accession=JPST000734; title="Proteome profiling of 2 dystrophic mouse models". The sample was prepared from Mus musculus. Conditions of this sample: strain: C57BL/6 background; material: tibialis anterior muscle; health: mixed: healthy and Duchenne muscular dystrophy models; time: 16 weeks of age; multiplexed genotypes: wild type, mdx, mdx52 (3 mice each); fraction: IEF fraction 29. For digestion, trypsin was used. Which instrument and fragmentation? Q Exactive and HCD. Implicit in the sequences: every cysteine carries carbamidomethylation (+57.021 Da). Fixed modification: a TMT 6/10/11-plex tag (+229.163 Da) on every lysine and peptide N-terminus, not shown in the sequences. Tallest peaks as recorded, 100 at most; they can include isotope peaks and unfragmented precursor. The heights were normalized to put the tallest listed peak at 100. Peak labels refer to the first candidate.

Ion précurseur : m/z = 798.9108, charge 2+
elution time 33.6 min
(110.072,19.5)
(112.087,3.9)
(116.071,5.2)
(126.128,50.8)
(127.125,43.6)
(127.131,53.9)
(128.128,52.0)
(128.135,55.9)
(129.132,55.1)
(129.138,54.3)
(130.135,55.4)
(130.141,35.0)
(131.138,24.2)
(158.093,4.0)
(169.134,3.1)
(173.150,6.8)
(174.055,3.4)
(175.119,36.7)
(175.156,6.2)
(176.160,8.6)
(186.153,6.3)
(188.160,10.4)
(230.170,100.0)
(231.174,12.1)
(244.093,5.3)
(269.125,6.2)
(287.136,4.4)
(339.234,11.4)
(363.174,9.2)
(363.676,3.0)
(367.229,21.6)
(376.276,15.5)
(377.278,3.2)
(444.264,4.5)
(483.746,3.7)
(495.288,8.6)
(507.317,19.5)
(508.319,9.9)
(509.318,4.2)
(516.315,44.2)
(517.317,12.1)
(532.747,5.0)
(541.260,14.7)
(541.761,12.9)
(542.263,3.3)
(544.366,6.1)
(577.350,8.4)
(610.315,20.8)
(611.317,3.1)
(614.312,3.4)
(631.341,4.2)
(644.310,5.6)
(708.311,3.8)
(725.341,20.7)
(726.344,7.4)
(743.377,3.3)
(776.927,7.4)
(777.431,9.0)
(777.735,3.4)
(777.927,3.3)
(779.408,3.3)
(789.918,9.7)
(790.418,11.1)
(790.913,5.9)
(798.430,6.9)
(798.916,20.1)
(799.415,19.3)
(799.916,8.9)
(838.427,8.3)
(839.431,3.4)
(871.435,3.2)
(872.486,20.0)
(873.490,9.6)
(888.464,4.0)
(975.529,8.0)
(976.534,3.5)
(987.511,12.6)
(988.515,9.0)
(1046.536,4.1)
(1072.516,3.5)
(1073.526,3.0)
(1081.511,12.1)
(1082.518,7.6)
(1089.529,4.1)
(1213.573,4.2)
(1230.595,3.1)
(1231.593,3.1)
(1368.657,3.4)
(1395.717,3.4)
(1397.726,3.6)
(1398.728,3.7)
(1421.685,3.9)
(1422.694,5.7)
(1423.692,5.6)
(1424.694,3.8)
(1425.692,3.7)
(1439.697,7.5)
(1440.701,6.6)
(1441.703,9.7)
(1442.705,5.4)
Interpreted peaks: 175.119: y1, 516.315: y4, 631.341: y5, 872.486: y7, 987.511: y8, 1230.595: y10, 367.229: b1, 495.288: b2, 610.315: b3, 725.341: b4, 838.427: b5, 483.746: b6^2+, 1081.511: b7, 541.260: b7^2+, 158.093: y1-NH3, 287.136: y2-NH3, 614.312: y5-NH3, 1213.573: y10-NH3, 708.311: b4-NH3, 532.747: b7-NH3^2+, 339.234: a1, 798.916: p^2+, 244.093: int. QD, 110.072: Imm-H, 112.087: Imm-R-NH3, 230.170: intact tag, 126.128: reporter, 127.125: reporter, 127.131: reporter, 128.128: reporter, 128.135: reporter, 129.132: reporter, 129.138: reporter, 130.135: reporter, 130.141: reporter, 131.138: reporter, 231.174: intact tag 13C, 517.317: y4 13C, 541.761: b7^2+ 13C, 542.263: b7^2+ 13C2, 611.317: b3 13C, 726.344: b4 13C, 799.415: p^2+ 13C, 799.916: p^2+ 13C2, 839.431: b5 13C, 873.490: y7 13C, 988.515: y8 13C, 1082.518: b7 13C, 1231.593: y10 13C
Rank 1: HQDDLQDVIER (99%)
Formula: C64[13C]4H110N19[15N]O24
Explained intensity: 77%
Precursor neutral mass: 1595.807 Da
Order not fixed by the main ion series: V8-E10